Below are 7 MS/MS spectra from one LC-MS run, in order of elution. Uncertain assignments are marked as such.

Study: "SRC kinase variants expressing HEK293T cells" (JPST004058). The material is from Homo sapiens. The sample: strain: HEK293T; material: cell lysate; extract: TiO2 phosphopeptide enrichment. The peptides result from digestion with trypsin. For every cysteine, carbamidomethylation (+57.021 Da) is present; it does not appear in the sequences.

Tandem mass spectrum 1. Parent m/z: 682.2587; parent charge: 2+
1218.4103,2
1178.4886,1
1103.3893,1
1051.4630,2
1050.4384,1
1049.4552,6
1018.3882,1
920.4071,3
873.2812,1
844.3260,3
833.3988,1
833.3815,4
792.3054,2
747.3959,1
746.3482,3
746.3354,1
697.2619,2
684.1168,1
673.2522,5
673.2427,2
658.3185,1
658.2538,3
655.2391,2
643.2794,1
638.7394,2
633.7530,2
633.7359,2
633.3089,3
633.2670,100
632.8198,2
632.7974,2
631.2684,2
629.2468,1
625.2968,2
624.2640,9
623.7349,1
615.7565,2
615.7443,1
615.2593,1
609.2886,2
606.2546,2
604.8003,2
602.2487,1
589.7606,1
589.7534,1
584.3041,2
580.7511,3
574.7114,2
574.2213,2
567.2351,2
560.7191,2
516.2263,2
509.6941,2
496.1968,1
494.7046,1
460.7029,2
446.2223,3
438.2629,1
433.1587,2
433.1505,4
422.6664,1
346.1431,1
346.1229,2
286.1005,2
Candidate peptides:
1) SEESSHYS[Phospho]TEK: 75%
2) SEESSHYST[Phospho]EK: 25%
The peaks do not settle the modification site.
Explained peaks (best match):
- 844.3260: y6
- 422.6664: y6++
- 1018.3882: y8
- 509.6941: y8++
- 574.2213: y9++
- 638.7394: y10++
- 346.1229: b3
- 433.1587: b4
- 446.2223: y4-H3PO4
- 609.2886: y5-H3PO4
- 746.3482: y6-H3PO4
- 833.3815: y7-H3PO4
- 920.4071: y8-H3PO4
- 460.7029: y8-H3PO4++
- 1049.4552: y9-H3PO4
- 1178.4886: y10-H3PO4
- 589.7534: y10-H3PO4++
- 633.2670: prec-H3PO4++
- 673.2522: prec-H2O++

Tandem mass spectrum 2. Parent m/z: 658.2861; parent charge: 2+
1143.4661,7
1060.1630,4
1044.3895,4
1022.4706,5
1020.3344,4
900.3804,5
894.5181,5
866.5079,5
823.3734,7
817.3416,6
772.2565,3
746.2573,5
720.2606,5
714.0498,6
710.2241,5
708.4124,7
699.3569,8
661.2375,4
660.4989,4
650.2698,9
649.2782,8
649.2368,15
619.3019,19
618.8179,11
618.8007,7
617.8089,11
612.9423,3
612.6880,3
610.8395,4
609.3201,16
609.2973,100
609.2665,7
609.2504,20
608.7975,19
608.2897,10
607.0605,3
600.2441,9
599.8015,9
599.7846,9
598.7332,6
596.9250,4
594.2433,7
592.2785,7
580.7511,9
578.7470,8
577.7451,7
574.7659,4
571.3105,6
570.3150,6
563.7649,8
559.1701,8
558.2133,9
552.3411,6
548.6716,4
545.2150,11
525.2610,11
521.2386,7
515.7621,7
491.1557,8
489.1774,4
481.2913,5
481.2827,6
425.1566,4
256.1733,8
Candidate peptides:
1) VRGVS[Phospho]SESSGDR: 55%
2) VRGVSS[Phospho]ESSGDR: 30%
The peaks do not settle the modification site.
Explained peaks (best match):
- 521.2386: y5
- 650.2698: y6
- 256.1733: b2
- 600.2441: y11-NH3++
- 481.2913: b5-H3PO4
- 609.2973: prec-H3PO4++
- 649.2782: prec-H2O++

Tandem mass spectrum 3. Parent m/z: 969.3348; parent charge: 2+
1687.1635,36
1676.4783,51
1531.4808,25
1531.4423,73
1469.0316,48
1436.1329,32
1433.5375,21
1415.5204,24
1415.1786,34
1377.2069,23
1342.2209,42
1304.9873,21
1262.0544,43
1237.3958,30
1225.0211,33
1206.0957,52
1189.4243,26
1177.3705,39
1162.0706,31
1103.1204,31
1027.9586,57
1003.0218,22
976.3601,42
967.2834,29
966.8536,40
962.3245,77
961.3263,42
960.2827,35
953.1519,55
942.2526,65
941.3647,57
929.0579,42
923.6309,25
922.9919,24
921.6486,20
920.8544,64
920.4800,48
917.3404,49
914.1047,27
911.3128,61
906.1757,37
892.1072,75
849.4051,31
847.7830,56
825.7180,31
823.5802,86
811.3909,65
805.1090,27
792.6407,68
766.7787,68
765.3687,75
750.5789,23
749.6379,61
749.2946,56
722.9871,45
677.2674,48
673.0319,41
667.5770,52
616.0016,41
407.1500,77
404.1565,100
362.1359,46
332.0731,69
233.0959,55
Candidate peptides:
1) NEYPEEESSDGDEDS[Phospho]R: 30%
2) NEYPEEESS[Phospho]DGDEDSR: 20%
3) NEYPEEES[Phospho]SDGDEDSR: 15%
The peaks do not settle the modification site.
Explained peaks (best match):
- 960.2827: y8
- 1531.4808: y13
- 847.7830: y14++
- 407.1500: b3
- 1433.5375: y13-H3PO4
- 961.3263: b8-NH3

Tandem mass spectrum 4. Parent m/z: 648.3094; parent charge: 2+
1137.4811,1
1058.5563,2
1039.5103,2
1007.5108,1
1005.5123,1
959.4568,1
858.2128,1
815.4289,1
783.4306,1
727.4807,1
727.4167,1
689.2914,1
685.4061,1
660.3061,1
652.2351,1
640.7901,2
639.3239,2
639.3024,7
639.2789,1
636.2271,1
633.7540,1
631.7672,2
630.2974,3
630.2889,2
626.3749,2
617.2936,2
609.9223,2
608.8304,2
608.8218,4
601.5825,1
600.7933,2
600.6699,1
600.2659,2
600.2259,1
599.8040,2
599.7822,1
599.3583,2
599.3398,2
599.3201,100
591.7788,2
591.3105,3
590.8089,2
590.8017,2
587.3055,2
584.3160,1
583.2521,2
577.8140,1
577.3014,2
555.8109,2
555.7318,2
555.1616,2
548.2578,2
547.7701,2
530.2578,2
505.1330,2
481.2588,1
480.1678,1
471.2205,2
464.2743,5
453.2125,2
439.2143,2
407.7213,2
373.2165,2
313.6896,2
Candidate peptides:
1) SNS[Phospho]LSTPRPTR: 85%
2) SNSLS[Phospho]TPRPTR: 10%
The peaks do not settle the modification site.
Mass error: +0.9 ppm
Explained peaks (best match):
- 373.2165: y3
- 626.3749: y5
- 313.6896: y5++
- 727.4167: y6
- 464.2743: y8++
- 547.7701: y9++
- 555.8109: y10-H3PO4++
- 471.2205: b5-H3PO4
- 652.2351: b6-H2O
- 599.3201: prec-H3PO4++
- 639.3024: prec-H2O++

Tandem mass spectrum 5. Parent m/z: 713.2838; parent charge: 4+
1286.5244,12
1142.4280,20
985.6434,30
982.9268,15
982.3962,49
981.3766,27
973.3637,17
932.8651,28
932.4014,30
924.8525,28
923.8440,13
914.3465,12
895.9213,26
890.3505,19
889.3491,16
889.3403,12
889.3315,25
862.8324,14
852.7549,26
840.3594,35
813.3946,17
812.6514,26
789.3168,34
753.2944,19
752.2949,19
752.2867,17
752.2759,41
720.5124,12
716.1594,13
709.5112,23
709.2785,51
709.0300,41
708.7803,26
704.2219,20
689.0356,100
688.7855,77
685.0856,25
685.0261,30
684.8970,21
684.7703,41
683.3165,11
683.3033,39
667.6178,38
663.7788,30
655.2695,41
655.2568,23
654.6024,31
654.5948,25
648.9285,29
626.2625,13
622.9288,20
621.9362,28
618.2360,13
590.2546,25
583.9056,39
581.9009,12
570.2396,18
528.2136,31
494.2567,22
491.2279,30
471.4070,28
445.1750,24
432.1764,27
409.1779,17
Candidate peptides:
1) DRDYSDHPSGGSYRDSY[Phospho]ESYGNSR: 25%
2) DRDYSDHPSGGSY[Phospho]RDSYESYGNSR: 10%
3) DRDYSDHPSGGSYRDS[Phospho]YESYGNSR: 10%
4) DRDYSDHPSGGS[Phospho]YRDSYESYGNSR: 5%
The peaks do not settle the modification site.
Explained peaks (best match):
- 683.3165: y6
- 1142.4280: y9
- 932.8651: y16++
- 981.3766: y17++
- 654.5948: y17+++
- 752.2867: b6
- 889.3403: b7
- 445.1750: b7++
- 570.2396: b15+++
- 923.8440: y16-H2O++
- 528.2136: b9-H2O++
- 889.3491: b16-H2O++
- 688.7855: prec-H3PO4++++
- 708.7803: prec-H2O++++
- 709.0300: prec-NH3++++
- 689.0356: prec-H3PO4++++ isotope
- 709.2785: prec-NH3++++ isotope

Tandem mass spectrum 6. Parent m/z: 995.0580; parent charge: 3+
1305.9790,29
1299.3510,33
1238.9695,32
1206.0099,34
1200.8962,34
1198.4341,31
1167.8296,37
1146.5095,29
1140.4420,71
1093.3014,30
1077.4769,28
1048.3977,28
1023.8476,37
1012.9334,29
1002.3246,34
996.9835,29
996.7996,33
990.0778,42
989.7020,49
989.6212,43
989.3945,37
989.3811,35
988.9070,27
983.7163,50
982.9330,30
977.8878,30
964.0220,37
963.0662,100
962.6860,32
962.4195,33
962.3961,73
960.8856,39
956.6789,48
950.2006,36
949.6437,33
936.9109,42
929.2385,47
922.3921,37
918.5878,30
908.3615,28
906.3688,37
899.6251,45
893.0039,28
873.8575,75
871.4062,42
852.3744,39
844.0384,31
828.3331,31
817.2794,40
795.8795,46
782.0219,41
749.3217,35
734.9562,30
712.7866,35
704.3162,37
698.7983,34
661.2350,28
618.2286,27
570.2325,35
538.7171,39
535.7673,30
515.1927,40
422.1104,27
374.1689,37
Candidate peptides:
1) MEIDES[Phospho]NAGSSKEEAGETS[Phospho]PADESGAPK: 15%
2) MEIDESNAGS[Phospho]SKEEAGETS[Phospho]PADESGAPK: 10%
3) MEIDESNAGSSKEEAGET[Phospho]S[Phospho]PADESGAPK: 10%
4) MEIDESNAGSS[Phospho]KEEAGETS[Phospho]PADESGAPK: 10%
The peaks do not settle the modification site.
Explained peaks (best match):
- 871.4062: y9
- 570.2325: y11++
- 698.7983: y14++
- 908.3615: y26+++
- 374.1689: b3
- 1198.4341: b22++
- 1238.9695: y24-H2O++
- 873.8575: b17-H3PO4++
- 962.3961: prec-H3PO4+++
- 989.3811: prec-NH3+++

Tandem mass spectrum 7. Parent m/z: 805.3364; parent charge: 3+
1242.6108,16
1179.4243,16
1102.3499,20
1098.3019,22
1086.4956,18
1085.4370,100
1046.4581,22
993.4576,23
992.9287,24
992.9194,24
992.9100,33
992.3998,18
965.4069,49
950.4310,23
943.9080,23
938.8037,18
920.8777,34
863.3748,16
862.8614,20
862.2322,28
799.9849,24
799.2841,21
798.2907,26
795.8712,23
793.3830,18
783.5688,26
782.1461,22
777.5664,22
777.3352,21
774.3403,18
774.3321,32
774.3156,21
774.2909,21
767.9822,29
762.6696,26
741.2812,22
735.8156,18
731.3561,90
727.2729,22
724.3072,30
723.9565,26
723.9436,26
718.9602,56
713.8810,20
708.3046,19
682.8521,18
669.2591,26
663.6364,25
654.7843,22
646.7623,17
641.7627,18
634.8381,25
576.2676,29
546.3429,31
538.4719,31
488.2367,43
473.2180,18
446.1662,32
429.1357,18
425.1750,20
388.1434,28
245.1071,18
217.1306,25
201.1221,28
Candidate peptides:
1) MLWGSDPY[Phospho]PHAEPQQATT[Phospho]PK: 75%
2) MLWGSDPY[Phospho]PHAEPQQAT[Phospho]TPK: 15%
The peaks do not settle the modification site.
Explained peaks (best match):
- 425.1750: y3
- 950.4310: y8
- 862.8614: y14++
- 992.3998: y17++
- 1085.4370: y18++
- 723.9565: y18+++
- 488.2367: b4
- 708.3046: y6-NH3
- 992.9100: y17++ isotope